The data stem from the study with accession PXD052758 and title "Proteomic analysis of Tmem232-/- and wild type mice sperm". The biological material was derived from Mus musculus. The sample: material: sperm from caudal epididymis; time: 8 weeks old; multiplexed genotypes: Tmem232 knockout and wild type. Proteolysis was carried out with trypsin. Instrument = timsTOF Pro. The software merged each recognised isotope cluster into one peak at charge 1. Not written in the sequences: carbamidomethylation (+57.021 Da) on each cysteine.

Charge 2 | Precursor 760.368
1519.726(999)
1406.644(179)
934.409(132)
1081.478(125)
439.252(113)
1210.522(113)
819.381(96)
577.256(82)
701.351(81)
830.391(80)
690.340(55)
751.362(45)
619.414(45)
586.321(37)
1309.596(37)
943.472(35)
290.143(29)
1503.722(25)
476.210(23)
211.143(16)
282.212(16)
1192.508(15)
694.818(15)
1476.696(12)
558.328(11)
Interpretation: SKQLEDELATM[Oxidation]Q[Ammonia-loss]K
Confidence: 40%
Labelled peaks:
* 577.256 = y5
* 586.321 = b5
* 690.340 = y6
* 701.351 = b6
* 751.362 = p-H2O++
* 819.381 = y7
* 830.391 = b7
* 934.409 = y8
* 943.472 = b8
* 1519.726 = p